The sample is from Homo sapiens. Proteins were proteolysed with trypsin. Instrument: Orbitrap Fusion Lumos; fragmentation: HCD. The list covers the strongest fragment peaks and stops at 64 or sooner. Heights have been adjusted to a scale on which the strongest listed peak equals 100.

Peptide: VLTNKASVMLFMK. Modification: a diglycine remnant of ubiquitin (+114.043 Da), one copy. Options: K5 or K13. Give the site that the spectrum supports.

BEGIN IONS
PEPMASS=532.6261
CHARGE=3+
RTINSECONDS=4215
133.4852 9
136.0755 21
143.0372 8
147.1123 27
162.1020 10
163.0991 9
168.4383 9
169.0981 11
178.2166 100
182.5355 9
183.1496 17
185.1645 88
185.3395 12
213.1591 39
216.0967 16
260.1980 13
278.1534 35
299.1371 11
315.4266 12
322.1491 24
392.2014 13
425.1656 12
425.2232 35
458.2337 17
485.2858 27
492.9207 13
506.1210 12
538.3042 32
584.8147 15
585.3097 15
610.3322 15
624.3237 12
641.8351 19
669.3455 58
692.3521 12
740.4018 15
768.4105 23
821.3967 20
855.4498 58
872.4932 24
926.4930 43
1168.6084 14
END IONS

The site is K5: VLTNK(+114.04)ASVMLFMK. Evidence: y(5) at 669.3455, y(7) at 855.4498 and y(8) at 926.4930. Fits K5. Does not fit K13.

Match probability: 0.99
Matched peaks: {"y(1)": 147.1123, "a(2)": 185.1645, "b(2)": 213.1591, "internal TN": 216.0967, "y(2)": 278.1534, "internal MLF": 392.2014, "y(3)": 425.2232, "internal TNK(+114.04)": 458.2337, "y(4)": 538.3042, "y(9)²⁺": 584.8147, "y(10)²⁺": 641.8351, "y(5)": 669.3455, "y(11)²⁺": 692.3521, "y(6)": 768.4105, "y(7)": 855.4498, "y(8)": 926.4930, "y(9)": 1168.6084}